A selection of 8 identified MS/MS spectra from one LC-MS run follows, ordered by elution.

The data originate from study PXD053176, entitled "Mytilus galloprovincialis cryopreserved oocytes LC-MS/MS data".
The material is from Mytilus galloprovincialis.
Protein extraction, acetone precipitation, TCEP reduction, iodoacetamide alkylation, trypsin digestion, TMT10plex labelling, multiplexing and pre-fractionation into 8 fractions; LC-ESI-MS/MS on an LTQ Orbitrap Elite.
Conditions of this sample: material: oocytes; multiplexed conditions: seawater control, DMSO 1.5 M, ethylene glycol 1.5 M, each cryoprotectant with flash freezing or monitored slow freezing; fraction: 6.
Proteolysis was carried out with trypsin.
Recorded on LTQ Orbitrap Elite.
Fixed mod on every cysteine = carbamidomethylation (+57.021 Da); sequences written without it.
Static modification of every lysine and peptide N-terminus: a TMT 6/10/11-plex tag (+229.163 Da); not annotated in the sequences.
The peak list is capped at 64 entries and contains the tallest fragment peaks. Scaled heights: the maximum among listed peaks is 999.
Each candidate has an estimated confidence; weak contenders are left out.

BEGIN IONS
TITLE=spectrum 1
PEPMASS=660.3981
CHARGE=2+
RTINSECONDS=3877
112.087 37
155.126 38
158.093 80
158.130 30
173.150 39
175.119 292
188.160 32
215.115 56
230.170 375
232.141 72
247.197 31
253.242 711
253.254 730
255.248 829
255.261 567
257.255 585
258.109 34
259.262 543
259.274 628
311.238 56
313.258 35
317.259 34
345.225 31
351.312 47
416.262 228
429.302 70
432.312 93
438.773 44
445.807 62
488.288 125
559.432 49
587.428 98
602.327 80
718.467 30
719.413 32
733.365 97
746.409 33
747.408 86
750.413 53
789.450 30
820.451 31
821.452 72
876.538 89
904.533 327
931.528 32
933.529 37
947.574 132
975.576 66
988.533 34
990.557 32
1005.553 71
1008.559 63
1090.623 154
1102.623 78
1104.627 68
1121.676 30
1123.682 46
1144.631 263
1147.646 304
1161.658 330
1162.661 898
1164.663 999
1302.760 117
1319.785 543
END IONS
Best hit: KMGEALGR
Confidence: highly likely
Elemental formula: C51[13C]8H104N14[15N]2O15S
Bond coverage: 6 of 7
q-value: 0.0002
Peaks accounted for: 112.087 -> imm. R-NH3; 158.093 -> y(1)-NH3; 175.119 -> y(1); 215.115 -> y(2)-NH3; 230.170 -> whole tag; 232.141 -> y(2); 345.225 -> y(3); 416.262 -> y(4); 488.288 -> b(5)²⁺; 559.432 -> a(1); 587.428 -> b(1); 602.327 -> y(6); 718.467 -> b(2); 733.365 -> y(7); 876.538 -> a(4); 904.533 -> b(4); 947.574 -> a(5); 975.576 -> b(5); 1319.785 -> prec

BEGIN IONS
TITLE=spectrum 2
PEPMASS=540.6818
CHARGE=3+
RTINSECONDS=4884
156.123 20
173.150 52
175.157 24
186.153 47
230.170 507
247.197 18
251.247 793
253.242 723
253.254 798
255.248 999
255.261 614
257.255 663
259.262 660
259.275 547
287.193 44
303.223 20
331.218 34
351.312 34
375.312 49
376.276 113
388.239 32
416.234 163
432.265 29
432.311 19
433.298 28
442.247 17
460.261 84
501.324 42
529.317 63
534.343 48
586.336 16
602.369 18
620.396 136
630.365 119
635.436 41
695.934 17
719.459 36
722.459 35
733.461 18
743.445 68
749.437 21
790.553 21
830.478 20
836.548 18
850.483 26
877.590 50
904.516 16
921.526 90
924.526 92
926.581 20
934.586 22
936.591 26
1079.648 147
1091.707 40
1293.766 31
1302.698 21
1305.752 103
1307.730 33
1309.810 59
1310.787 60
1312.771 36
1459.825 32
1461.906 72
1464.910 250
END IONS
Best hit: GEITISGKK
Confidence: highly likely
Elemental formula: C64[13C]12H133N14[15N]3O20
Bond coverage: 7 of 8
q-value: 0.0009
Peaks accounted for: 230.170 -> whole tag; 287.193 -> b(1); 376.276 -> y(1); 388.239 -> a(2); 416.234 -> b(2); 501.324 -> a(3); 529.317 -> b(3); 602.369 -> a(4); 630.365 -> b(4); 743.445 -> b(5); 790.553 -> y(3); 830.478 -> b(6); 877.590 -> y(4); 1091.707 -> y(6)

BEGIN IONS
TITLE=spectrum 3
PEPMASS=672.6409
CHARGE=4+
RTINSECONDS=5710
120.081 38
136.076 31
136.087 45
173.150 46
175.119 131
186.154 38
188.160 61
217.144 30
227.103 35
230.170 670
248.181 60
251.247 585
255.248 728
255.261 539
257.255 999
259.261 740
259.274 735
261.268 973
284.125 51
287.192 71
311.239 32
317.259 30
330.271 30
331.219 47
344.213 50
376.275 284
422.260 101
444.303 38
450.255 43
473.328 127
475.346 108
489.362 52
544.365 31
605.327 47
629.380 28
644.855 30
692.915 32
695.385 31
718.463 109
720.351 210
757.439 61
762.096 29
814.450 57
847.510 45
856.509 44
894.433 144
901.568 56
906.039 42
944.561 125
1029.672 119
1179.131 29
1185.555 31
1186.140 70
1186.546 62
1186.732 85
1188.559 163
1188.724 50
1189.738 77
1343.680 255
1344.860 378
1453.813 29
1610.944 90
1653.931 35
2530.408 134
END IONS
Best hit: NNFDKPNTVRVPEGSVVK
Confidence: highly likely
Elemental formula: C111[13C]12H202N29[15N]3O34
Bond coverage: 11 of 17
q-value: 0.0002
Peaks accounted for: 120.081 -> imm. F; 230.170 -> whole tag; 344.213 -> b(1); 376.275 -> y(1); 475.346 -> y(2); 605.327 -> b(3); 644.855 -> b(7)²⁺; 695.385 -> b(8)²⁺; 718.463 -> y(5); 720.351 -> b(4); 814.450 -> b(10)-NH3²⁺; 847.510 -> y(6); 944.561 -> y(7); 1610.944 -> y(13)

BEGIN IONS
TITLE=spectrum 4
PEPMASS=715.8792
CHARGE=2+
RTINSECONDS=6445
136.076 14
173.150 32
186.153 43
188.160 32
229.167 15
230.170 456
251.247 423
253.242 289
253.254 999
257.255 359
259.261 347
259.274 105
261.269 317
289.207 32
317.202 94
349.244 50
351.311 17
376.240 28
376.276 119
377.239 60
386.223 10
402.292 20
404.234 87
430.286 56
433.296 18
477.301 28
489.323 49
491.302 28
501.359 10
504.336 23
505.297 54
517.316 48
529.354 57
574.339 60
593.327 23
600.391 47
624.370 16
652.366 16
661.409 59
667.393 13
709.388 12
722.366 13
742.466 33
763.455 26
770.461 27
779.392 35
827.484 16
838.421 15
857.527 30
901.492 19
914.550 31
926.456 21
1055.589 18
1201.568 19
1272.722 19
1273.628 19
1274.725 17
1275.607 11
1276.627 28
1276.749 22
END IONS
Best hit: FQFGECGK
Confidence: highly likely
Elemental formula: C59[13C]8H101N13[15N]2O17S
Bond coverage: 7 of 7
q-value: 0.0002
Peaks accounted for: 230.170 -> whole tag; 349.244 -> a(1); 376.276 -> y(1); 377.239 -> b(1); 433.296 -> y(2); 477.301 -> a(2); 505.297 -> b(2); 593.327 -> y(3); 624.370 -> a(3); 652.366 -> b(3); 709.388 -> b(4); 722.366 -> y(4); 779.392 -> y(5); 838.421 -> b(5); 926.456 -> y(6)

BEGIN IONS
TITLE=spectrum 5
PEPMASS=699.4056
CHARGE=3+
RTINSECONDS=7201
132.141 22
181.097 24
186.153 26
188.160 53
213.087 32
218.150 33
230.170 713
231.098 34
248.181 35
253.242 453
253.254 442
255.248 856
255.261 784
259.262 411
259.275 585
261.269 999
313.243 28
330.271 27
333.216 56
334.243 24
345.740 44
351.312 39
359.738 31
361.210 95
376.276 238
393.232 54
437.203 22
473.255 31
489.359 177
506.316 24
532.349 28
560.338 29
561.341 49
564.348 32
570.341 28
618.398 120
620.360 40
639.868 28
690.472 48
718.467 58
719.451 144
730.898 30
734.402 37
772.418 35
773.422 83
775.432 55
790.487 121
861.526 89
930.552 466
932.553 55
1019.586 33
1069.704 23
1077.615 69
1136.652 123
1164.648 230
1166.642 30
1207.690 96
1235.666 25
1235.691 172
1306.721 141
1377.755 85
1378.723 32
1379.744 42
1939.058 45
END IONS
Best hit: MKPDFSAAATELK
Confidence: almost certain
Elemental formula: C86[13C]12H161N18[15N]3O26S
Bond coverage: 11 of 12
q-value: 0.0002
Peaks accounted for: 230.170 -> whole tag; 333.216 -> a(1); 359.738 -> b(2)²⁺; 361.210 -> b(1); 376.276 -> y(1); 489.359 -> y(2); 570.341 -> internal KPD; 618.398 -> y(3); 690.472 -> a(2); 718.467 -> b(2); 719.451 -> y(4); 730.898 -> b(10)-H2O²⁺; 790.487 -> y(5); 861.526 -> y(6); 930.552 -> b(4); 932.553 -> y(7); 1019.586 -> y(8); 1077.615 -> b(5); 1136.652 -> a(6); 1164.648 -> b(6); 1207.690 -> a(7); 1235.691 -> b(7); 1306.721 -> b(8); 1377.755 -> b(9); 1378.723 -> y(11)

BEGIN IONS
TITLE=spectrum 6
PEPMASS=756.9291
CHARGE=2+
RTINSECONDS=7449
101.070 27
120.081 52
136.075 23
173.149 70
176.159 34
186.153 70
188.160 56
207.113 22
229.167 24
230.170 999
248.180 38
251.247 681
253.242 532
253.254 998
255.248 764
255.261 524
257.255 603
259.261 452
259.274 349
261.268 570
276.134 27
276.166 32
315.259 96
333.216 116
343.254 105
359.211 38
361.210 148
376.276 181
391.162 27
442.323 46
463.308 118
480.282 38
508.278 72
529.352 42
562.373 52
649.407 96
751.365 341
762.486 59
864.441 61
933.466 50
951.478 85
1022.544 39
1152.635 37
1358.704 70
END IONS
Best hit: MFQDISVSK
Confidence: almost certain
Elemental formula: C62[13C]8H115N13[15N]2O19S
Bond coverage: 7 of 8
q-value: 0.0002
Peaks accounted for: 101.070 -> imm. Q; 120.081 -> imm. F; 230.170 -> whole tag; 333.216 -> a(1); 361.210 -> b(1); 376.276 -> y(1); 463.308 -> y(2); 480.282 -> a(2); 508.278 -> b(2); 562.373 -> y(3); 649.407 -> y(4); 751.365 -> b(4); 762.486 -> y(5); 864.441 -> b(5); 933.466 -> b(6)-H2O; 951.478 -> b(6); 1152.635 -> y(8)

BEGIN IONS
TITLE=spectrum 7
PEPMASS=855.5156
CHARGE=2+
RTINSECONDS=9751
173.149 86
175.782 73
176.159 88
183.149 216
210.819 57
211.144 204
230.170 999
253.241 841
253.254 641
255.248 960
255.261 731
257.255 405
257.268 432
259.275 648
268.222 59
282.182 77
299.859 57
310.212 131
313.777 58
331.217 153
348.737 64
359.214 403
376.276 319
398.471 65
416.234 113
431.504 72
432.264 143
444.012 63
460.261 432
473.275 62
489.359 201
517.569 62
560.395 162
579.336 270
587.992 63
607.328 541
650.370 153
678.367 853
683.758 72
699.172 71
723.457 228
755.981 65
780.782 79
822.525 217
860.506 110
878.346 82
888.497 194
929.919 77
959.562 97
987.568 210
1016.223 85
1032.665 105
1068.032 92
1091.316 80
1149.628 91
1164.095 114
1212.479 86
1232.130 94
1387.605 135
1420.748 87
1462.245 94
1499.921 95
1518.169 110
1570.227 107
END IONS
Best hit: ETFAPIVYALK
Confidence: almost certain
Elemental formula: C77[13C]8H134N14[15N]2O20
Bond coverage: 9 of 10
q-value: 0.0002
Peaks accounted for: 230.170 -> whole tag; 282.182 -> internal API; 310.212 -> internal PIV; 331.217 -> a(1); 359.214 -> b(1); 376.276 -> y(1); 432.264 -> a(2); 460.261 -> b(2); 473.275 -> internal PIVY; 489.359 -> y(2); 560.395 -> y(3); 579.336 -> a(3); 607.328 -> b(3); 650.370 -> a(4); 678.367 -> b(4); 723.457 -> y(4); 822.525 -> y(5); 860.506 -> a(6); 888.497 -> b(6); 987.568 -> b(7); 1032.665 -> y(7)

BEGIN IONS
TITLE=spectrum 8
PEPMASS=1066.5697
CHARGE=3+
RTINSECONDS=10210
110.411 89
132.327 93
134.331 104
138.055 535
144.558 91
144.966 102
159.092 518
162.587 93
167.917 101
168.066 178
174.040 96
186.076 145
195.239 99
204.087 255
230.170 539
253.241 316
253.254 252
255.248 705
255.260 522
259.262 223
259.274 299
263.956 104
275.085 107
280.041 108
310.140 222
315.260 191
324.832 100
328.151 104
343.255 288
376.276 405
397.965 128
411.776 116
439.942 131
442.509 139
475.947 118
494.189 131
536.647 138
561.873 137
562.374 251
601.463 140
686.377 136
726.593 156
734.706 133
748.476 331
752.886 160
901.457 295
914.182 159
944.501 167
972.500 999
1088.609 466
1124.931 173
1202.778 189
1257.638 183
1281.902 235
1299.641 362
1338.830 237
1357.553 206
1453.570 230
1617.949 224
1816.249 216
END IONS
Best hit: IPMDTNAPTEWALVVNQPGGESVSVK
Confidence: highly likely
Elemental formula: C136[13C]8H231N33[15N]2O44S
Bond coverage: 9 of 25
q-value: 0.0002
Peaks accounted for: 159.092 -> imm. W; 230.170 -> whole tag; 310.140 -> internal PTE-H2O; 315.260 -> a(1); 328.151 -> internal PTE; 343.255 -> b(1); 376.276 -> y(1); 562.374 -> y(3); 686.377 -> b(4); 748.476 -> y(5); 901.457 -> b(6); 944.501 -> a(7); 972.500 -> b(7); 1088.609 -> y(9); 1299.641 -> b(10)